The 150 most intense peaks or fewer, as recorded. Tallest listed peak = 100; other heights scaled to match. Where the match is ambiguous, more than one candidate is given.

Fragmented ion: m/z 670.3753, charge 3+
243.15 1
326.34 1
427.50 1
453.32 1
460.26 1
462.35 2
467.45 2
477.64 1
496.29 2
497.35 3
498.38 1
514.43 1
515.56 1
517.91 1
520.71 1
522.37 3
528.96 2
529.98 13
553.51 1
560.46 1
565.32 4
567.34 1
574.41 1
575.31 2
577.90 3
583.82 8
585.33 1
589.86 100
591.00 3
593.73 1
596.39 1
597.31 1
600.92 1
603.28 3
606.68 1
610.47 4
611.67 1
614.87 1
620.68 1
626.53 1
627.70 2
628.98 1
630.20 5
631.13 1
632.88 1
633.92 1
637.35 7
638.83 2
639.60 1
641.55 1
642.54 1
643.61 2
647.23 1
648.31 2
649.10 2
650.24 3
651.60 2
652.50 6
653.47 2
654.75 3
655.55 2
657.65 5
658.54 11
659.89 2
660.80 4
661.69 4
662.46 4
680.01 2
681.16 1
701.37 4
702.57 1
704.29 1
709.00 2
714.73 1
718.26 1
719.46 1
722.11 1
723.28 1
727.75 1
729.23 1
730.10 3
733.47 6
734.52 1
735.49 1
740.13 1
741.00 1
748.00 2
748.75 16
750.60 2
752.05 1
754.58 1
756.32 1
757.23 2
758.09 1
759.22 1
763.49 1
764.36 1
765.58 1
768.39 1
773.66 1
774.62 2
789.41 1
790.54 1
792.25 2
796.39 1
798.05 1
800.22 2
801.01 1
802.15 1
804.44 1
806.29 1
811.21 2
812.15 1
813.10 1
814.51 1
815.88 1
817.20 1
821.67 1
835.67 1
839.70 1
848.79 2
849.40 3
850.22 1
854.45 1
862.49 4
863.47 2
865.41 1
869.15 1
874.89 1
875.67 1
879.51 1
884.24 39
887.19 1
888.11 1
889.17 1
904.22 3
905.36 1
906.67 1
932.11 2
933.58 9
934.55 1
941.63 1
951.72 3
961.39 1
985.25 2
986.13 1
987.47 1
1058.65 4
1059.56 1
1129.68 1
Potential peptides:
* EIPSSPIKVPVEASIDLSK (prob. 0.99)
Precursor mass error: -2.6 ppm; Explained intensity: 50%; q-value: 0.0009; Measured neutral mass: 2008.104 Da
Fragment ions: 575.31: y5, 662.46: y6, 733.47: y7, 862.49: y8, 1058.65: y10, 529.98: y10²⁺, 643.61: y12²⁺, 748.75: y14²⁺, 792.25: y15²⁺, 884.24: y17²⁺, 589.86: y17³⁺, 951.72: b9, 638.83: b12²⁺, 583.82: y17-H2O³⁺, 933.58: b9-H2O, 734.52: y7 isotope, 863.47: y8 isotope, 934.55: b9-H2O isotope, 1059.56: y10 isotope

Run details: This one is from Magallana gigas. Sample conditions: material: gill mitochondria. Proteins were digested with trypsin. Precursors were fragmented using CID. MS2 resolution: low (0.5 m/z tolerance).